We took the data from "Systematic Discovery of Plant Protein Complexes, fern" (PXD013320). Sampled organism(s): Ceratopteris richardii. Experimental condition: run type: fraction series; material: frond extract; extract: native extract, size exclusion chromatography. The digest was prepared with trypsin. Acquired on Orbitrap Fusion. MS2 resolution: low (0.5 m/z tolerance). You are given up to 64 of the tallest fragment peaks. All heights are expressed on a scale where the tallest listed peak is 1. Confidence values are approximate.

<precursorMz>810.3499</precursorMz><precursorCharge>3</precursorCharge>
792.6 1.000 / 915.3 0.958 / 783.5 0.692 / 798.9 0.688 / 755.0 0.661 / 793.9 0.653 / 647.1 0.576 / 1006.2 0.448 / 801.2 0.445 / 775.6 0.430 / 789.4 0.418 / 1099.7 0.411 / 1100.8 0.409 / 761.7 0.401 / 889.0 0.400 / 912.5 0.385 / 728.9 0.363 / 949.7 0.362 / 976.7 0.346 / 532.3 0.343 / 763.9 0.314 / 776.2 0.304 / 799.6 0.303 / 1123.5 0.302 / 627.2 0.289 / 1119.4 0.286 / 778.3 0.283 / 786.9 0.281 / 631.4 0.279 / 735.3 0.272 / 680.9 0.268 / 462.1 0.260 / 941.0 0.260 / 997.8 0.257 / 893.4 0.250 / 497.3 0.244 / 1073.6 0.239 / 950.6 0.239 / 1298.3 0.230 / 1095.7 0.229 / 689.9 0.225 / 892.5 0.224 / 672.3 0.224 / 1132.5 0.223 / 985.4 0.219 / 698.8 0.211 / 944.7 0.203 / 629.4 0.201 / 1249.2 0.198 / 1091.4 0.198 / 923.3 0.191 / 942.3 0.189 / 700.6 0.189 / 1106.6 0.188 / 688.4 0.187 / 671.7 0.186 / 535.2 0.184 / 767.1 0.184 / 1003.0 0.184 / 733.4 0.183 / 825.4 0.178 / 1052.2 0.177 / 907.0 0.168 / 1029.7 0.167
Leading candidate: ESRPFISEGEDLM(+15.99)M(+15.99)ENADNGR
Estimated probability: 99%
Next best: -
Precursor mass error: +0.3 ppm | Cleavages seen: 7 of 20 | Residues the ladder does not order: E1-F5, I6-E10, D11-L12, A17-N19, G20-R21
Peak assignments:
792.6 1.000 ? / 915.3 0.958 ? / 783.5 0.692 ? / 798.9 0.688 ? / 755.0 0.661 ? / 793.9 0.653 ? / 647.1 0.576 ? / 1006.2 0.448 ? / 801.2 0.445 ? / 775.6 0.430 y7 / 789.4 0.418 ? / 1099.7 0.411 b19++ / 1100.8 0.409 ? / 761.7 0.401 ? / 889.0 0.400 ? / 912.5 0.385 ? / 728.9 0.363 ? / 949.7 0.362 b16++ / 976.7 0.346 ? / 532.3 0.343 y5 / 763.9 0.314 ? / 776.2 0.304 ? / 799.6 0.303 ? / 1123.5 0.302 ? / 627.2 0.289 ? / 1119.4 0.286 ? / 778.3 0.283 ? / 786.9 0.281 ? / 631.4 0.279 ? / 735.3 0.272 ? / 680.9 0.268 b12++ / 462.1 0.260 ? / 941.0 0.260 ? / 997.8 0.257 ? / 893.4 0.250 ? / 497.3 0.244 ? / 1073.6 0.239 ? / 950.6 0.239 ? / 1298.3 0.230 ? / 1095.7 0.229 ? / 689.9 0.225 ? / 892.5 0.224 b15++ / 672.3 0.224 ? / 1132.5 0.223 b10 / 985.4 0.219 b9-H2O or b17++ / 698.8 0.211 ? / 944.7 0.203 ? / 629.4 0.201 y6-NH3 / 1249.2 0.198 ? / 1091.4 0.198 ? / 923.3 0.191 ? / 942.3 0.189 ? / 700.6 0.189 ? / 1106.6 0.188 ? / 688.4 0.187 ? / 671.7 0.186 ? / 535.2 0.184 y9++ / 767.1 0.184 ? / 1003.0 0.184 ? / 733.4 0.183 ? / 825.4 0.178 ? / 1052.2 0.177 ? / 907.0 0.168 y16++ / 1029.7 0.167 ?